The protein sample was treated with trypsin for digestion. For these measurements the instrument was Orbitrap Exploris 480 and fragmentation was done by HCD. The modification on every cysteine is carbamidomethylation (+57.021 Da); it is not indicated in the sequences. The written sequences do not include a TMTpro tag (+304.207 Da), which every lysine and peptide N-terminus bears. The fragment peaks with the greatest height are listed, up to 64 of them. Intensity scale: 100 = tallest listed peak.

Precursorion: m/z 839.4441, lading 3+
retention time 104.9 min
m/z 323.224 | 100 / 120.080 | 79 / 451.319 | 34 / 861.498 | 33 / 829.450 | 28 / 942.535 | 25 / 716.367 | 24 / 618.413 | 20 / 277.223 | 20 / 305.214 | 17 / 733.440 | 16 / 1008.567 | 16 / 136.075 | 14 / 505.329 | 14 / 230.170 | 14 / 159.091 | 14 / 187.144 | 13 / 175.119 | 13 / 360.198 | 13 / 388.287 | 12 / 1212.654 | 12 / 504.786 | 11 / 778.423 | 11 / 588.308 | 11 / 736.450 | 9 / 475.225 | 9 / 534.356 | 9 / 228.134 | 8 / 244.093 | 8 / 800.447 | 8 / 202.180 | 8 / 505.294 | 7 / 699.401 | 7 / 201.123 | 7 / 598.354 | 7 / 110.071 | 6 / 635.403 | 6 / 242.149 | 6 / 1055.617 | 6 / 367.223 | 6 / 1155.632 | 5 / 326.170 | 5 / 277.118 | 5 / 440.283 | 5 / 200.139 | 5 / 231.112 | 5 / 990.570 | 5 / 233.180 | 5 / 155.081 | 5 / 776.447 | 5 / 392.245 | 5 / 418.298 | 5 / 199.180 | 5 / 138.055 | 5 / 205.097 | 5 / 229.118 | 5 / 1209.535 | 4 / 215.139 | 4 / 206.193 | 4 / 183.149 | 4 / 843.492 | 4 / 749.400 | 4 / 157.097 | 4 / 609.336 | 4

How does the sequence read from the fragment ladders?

The neutral mass of the precursor (m/z 839.4441, 3+) is 2515.310 Da.

y fragments, read from the C-terminus, starting with one water and one proton (19.018):
y1 451.319: +432.301 = K(+304.21)
y2 598.354: +147.035 = M(+15.99)
y3 699.401: +101.047 = T
y4 800.447: +101.046 = T
The whole peptide (MH+) lies 1715.87 above the last y ion, matching a gap, left open

b ladder as read from the N-terminus, with a proton (1.007) as the base:
b1 392.245: +391.238 = S with the terminal +304.21
b2 505.329: +113.084 = L/I
b3 618.413: +113.084 = L/I
b4 733.440: +115.027 = D
b5 861.498: +128.058 = Q
b6 1008.567: +147.069 = F
b7 1155.632: +147.065 = F
b8 1212.654: +57.022 = G

Across the two ladders, b 1212.654 to the complement of y 800.447: 504.22 = a gap, left open

So far the sequence reads SLLDQFFG<504.22>TTM(+15.99)K, with masses in place of the unread parts. Any L could be I.

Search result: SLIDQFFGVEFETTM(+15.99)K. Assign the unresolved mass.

The gap of 504.22 is VEFE, calculated 504.222.
The whole peptide comes to 2515.317 Da, against 2515.310 measured.

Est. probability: 99%
Assignments:
120.080 imm F
305.214 intact tag
392.245 b(1)
451.319 y(1)
505.329 b(2)
534.356 y(2)-CH4SO
598.354 y(2)
618.413 b(3)
635.403 y(3)-CH4SO
699.401 y(3)
733.440 b(4)
736.450 y(4)-CH4SO
800.447 y(4)
843.492 b(5)-H2O
861.498 b(5)
1008.567 b(6)
1155.632 b(7)
1212.654 b(8)